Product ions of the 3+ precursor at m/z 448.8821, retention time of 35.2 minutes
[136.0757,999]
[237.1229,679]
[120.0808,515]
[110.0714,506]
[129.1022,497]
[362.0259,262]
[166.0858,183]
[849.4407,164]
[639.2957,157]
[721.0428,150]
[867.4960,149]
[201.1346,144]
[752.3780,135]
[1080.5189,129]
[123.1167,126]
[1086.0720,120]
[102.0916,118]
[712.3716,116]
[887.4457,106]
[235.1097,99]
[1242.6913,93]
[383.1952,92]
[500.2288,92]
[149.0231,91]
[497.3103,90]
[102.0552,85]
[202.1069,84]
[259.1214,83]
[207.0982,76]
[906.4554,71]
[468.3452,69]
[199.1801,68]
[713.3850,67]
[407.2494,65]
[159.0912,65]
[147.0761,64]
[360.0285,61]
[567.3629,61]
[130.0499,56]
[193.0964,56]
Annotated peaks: y1 +F at 166.0858 | y5 at 712.3716 | y6 +H at 849.4407 | y7 +G at 906.4554 | y9 +SS at 1080.5189 | a2 at 237.1229 | imm. H at 110.0714 | imm. F at 120.0808 | imm. Y at 136.0757
Proposed sequence: TYSSGHNRLYF - 0.99
Modified residues: none
Formula: C61H85N17O18
Matched intensity: 49%
Cleavages seen: 5 of 10
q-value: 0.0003
From protein: Polycomb protein SUZ12 (SUZ12, Q15022)
Protein positions: 556-566
Organism: Homo sapiens
Observed mass: 1343.624 Da
Residues the ladder does not order: T1-Y2, N7-Y10

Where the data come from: Organism(s): Homo sapiens. Immunopeptidomics study profiling the HLA class I ligandome (peptides presented by HLA class I) of the colorectal cancer cell line HCT15 carrying beta-2-microglobulin (HCT15/b2m). HLA class I complexes were immunoprecipitated with the W6/32 antibody and the eluted peptides analysed by LC-MS/MS; a single run is deposited. HLA class I complexes immunoprecipitated from cells with W6/32 antibody; bound peptides eluted and analysed by LC-MS/MS on a Q Exactive. Prep note: protease digestion skipped. Spectrometer: Q Exactive.